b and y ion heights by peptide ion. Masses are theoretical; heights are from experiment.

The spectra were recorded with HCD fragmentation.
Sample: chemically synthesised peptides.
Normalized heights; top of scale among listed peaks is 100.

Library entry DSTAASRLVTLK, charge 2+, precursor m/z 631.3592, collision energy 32
147.113 Th / 100 = y1;
203.066 Th / 20 = b2;
260.197 Th / 45 = y2;
304.114 Th / 15 = b3;
361.245 Th / 52 = y3;
375.151 Th / 11 = b4;
401.706 Th / 4 = b8++;
408.769 Th / 3 = y7++;
444.287 Th / 5 = y8++;
451.241 Th / 4 = b9++;
460.313 Th / 5 = y4;
479.806 Th / 20 = y9++;
501.764 Th / 11 = b10++;
530.330 Th / 59 = y10++;
573.397 Th / 5 = y5;
573.846 Th / 87 = y11++;
689.321 Th / 20 = b7;
729.498 Th / 5 = y6;
802.405 Th / 25 = b8;
816.530 Th / 42 = y7;
887.567 Th / 76 = y8;
901.474 Th / 74 = b9;
1002.521 Th / 91 = b10;
1059.652 Th / 24 = y10;
1115.605 Th / 68 = b11

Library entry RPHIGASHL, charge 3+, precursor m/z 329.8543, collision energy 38
132.102 Th / 9 = y1;
196.114 Th / 18 = b3++;
252.656 Th / 5 = b4++;
254.161 Th / 100 = b2;
269.161 Th / 59 = y2;
281.166 Th / 23 = b5++;
316.685 Th / 2 = b6++;
391.220 Th / 95 = b3;
427.230 Th / 3 = y4;
484.251 Th / 17 = y5;
504.304 Th / 2 = b4;
561.326 Th / 10 = b5;
597.336 Th / 2 = y6;
632.363 Th / 5 = b6;
719.395 Th / 1 = b7

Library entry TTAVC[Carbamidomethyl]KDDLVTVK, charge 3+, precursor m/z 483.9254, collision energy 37
147.113 Th / 100 = y1;
203.103 Th / 50 = b2;
246.181 Th / 48 = y2;
274.140 Th / 5 = b3;
347.229 Th / 74 = y3;
446.297 Th / 34 = y4;
459.269 Th / 8 = y8++;
539.284 Th / 65 = y9++;
559.381 Th / 27 = y5;
588.818 Th / 18 = y10++;
624.337 Th / 16 = y11++;
674.408 Th / 20 = y6;
674.861 Th / 2 = y12++;
789.435 Th / 58 = y7;
891.388 Th / 5 = b8;
917.530 Th / 35 = y8;
1004.472 Th / 2 = b9;
1077.561 Th / 30 = y9;
1176.629 Th / 2 = y10

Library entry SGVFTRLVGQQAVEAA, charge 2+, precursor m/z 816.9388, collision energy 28
161.092 Th / 8 = y2;
244.129 Th / 10 = b3;
290.135 Th / 13 = y3;
389.203 Th / 6 = y4;
391.198 Th / 2 = b4;
460.240 Th / 2 = y5;
492.245 Th / 1 = b5;
523.293 Th / 8 = b10++;
587.322 Th / 54 = b11++;
588.299 Th / 4 = y6;
622.841 Th / 100 = b12++;
648.346 Th / 8 = b6;
672.375 Th / 16 = b13++;
736.896 Th / 9 = b14++;
761.430 Th / 12 = b7;
772.415 Th / 2 = b15++;
773.379 Th / 1 = y8;
860.499 Th / 58 = b8;
917.520 Th / 8 = b9;
1045.579 Th / 21 = b10;
1141.632 Th / 1 = y11;
1173.637 Th / 13 = b11;
1242.680 Th / 2 = y12;
1244.675 Th / 21 = b12;
1343.743 Th / 23 = b13;
1472.786 Th / 3 = b14

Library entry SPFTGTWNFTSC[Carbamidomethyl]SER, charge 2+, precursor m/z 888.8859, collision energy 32
175.119 Th / 22 = y1;
185.092 Th / 39 = b2;
304.162 Th / 5 = y2;
332.160 Th / 25 = b3;
391.194 Th / 7 = y3;
433.208 Th / 16 = b4;
490.230 Th / 5 = b5;
551.224 Th / 13 = y4;
591.277 Th / 5 = b6;
638.256 Th / 21 = y5;
723.309 Th / 3 = y12++;
739.304 Th / 40 = y6;
796.844 Th / 3 = y13++;
845.370 Th / 8 = y14++;
886.372 Th / 44 = y7;
1000.415 Th / 74 = y8;
1186.495 Th / 75 = y9;
1287.542 Th / 36 = y10;
1344.564 Th / 100 = y11;
1445.611 Th / 72 = y12;
1592.680 Th / 31 = y13

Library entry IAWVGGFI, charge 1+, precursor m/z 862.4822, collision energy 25
185.128 Th / 3 = b2;
279.170 Th / 5 = y2;
336.192 Th / 3 = y3;
371.208 Th / 100 = b3;
393.213 Th / 10 = y4;
470.276 Th / 44 = b4;
492.282 Th / 41 = y5;
527.298 Th / 19 = b5;
584.319 Th / 23 = b6;
678.361 Th / 42 = y6;
731.388 Th / 52 = b7;
749.398 Th / 4 = y7

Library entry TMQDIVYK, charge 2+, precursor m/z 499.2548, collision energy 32
147.113 Th / 26 = y1;
233.095 Th / 28 = b2;
310.176 Th / 65 = y2;
361.154 Th / 3 = b3;
383.211 Th / 3 = y6++;
409.245 Th / 33 = y3;
448.731 Th / 12 = y7++;
476.181 Th / 5 = b4;
522.329 Th / 22 = y4;
589.265 Th / 2 = b5;
637.356 Th / 35 = y5;
765.414 Th / 100 = y6;
896.455 Th / 14 = y7

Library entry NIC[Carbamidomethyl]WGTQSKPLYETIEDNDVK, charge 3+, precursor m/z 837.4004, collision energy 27
147.113 Th / 8 = y1;
228.134 Th / 40 = b2;
246.181 Th / 19 = y2;
388.165 Th / 50 = b3;
467.230 Th / 4 = y8++;
475.251 Th / 12 = y4;
574.244 Th / 6 = b4;
590.278 Th / 10 = y5;
718.351 Th / 17 = y12++;
719.321 Th / 33 = y6;
782.399 Th / 6 = y13++;
825.915 Th / 12 = y14++;
832.405 Th / 19 = y7;
889.944 Th / 6 = y15++;
933.452 Th / 29 = y8;
940.468 Th / 15 = y16++;
960.962 Th / 8 = b16++;
968.979 Th / 67 = y17++;
1062.018 Th / 60 = y18++;
1062.495 Th / 83 = y9;
1142.034 Th / 100 = y19++;
1225.558 Th / 13 = y10;
1285.636 Th / 4 = b11;
1338.642 Th / 4 = y11;
1435.695 Th / 38 = y12

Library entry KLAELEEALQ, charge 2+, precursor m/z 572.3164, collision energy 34
147.076 Th / 100 = y1;
242.186 Th / 1 = b2;
260.160 Th / 22 = y2;
313.223 Th / 2 = b3;
331.198 Th / 1 = y3;
407.221 Th / 2 = b7++;
442.266 Th / 5 = b4;
442.740 Th / 1 = b8++;
555.350 Th / 7 = b5;
684.393 Th / 9 = b6;
813.435 Th / 17 = b7;
884.472 Th / 41 = b8;
997.556 Th / 18 = b9